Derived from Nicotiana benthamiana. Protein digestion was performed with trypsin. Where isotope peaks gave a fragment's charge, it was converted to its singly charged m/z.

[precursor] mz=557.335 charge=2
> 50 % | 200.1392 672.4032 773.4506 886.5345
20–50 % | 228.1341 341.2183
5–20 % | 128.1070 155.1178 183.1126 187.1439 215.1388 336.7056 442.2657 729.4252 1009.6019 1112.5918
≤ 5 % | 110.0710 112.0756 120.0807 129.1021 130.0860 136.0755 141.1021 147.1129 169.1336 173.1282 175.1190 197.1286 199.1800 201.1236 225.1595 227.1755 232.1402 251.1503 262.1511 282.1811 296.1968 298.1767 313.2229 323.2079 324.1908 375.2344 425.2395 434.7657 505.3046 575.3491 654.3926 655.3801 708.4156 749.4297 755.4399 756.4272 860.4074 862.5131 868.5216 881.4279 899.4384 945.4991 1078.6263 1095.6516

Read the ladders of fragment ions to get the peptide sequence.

Precursor m/z 557.335 at 2+ works out to 1112.655 Da neutral mass.

The y series is read from the C-terminus and starts from water plus a proton (19.018):
y1 175.1190: +156.1012 = R
y2 262.1511: +87.0321 = S
y3 375.2344: +113.0833 = L/I
y5 575.3491: +200.1147 = a gap consistent with L/I + S, or T + V
y6 672.4032: +97.0541 = P
y7 773.4506: +101.0474 = T
y8 886.5345: +113.0839 = L/I
Going from the last y ion to the whole peptide (MH+): 227.13 = a gap consistent with A + R, or L/I + N, or Q + V

b series from the N-terminal end, starting value H+ (1.007):
b2 228.1341: +227.1268 = a gap consistent with A + R, or L/I + N, or Q + V
b3 341.2183: +113.0842 = L/I
b4 442.2657: +101.0474 = T

Together the steps give (227.1268 Da)LTP(200.1147 Da)LSR, with each open stretch written as its mass. Mass does not tell L from I, so L stands for either.

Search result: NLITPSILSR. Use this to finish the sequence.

227.1268 Da is NL, whose residues add up to 227.127.
200.1147 Da is SI, whose residues add up to 200.116.
Whole peptide: calculated 1112.655 Da, measured 1112.655.

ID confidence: 0.99
Peak identities: 773.4506 is y7 | 886.5345 is y8 | 200.1392 is a2 | 672.4032 is y6 | 228.1341 is b2 | 341.2183 is b3 | 336.7056 is y6^2+ | 183.1126 is int. SI-18 | 215.1388 is int. IT | 442.2657 is b4 | 187.1439 is int. IT-28 | 175.1190 is y1 | 575.3491 is y5 | 324.1908 is b3-17 | 173.1282 is int. SI-28 | 868.5216 is y8-18 | 323.2079 is b3-18 | 199.1800 is int. LI-28 | 655.3801 is y6-17 | 227.1755 is int. LI | 755.4399 is y7-18 | 756.4272 is y7-17 | 425.2395 is b4-17 | 201.1236 is int. SI | 654.3926 is y6-18 | 197.1286 is int. IT-18 | 375.2344 is y3 | 313.2229 is a3 | 298.1767 is int. PSI | 434.7657 is y8-18^2+ | 262.1511 is y2